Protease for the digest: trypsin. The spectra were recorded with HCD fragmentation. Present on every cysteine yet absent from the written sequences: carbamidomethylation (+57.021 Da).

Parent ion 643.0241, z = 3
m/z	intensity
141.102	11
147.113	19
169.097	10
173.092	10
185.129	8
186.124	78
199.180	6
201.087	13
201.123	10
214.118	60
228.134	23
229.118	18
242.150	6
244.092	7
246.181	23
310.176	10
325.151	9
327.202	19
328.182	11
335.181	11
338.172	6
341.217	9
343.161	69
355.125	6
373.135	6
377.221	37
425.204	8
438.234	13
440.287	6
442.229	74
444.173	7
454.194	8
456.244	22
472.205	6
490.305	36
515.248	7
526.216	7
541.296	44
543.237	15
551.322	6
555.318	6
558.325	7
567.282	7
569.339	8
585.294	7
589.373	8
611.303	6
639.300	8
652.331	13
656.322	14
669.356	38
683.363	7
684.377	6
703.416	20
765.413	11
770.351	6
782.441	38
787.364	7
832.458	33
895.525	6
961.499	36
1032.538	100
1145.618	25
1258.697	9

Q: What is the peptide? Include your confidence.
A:
- NVEVVQIIAEENVLMVK | 99%

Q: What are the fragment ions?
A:
ion	m/z
y_1	147.113
int AE-CO	173.092
int IA	185.129
a_2	186.124
int AE	201.087
int VE-CO	201.123
b_2	214.118
int VQ	228.134
int VE	229.118
int QI	242.150
int EN	244.092
y_2	246.181
b_3-H2O	325.151
int VVQ	327.202
int VQI	341.217
b_3	343.161
int EEN-H2O	355.125
int EEN	373.135
y_3	377.221
b_4-NH3	425.204
int VVQI	440.287
b_4	442.229
int AEEN	444.173
int EVVQ	456.244
int EENV	472.205
y_4	490.305
b_5	541.296
y_5	589.373
b_6-NH3	652.331
b_6	669.356
y_6	703.416
b_7-NH3	765.413
b_7	782.441
y_7	832.458
b_8	895.525
y_8	961.499
y_9	1032.538
y_10	1145.618
y_11	1258.697

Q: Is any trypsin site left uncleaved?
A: There are none.

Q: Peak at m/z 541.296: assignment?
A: The annotation at m/z 541.296 is b_5, which stands for the first 5 residues (NVEVV), charge 1+.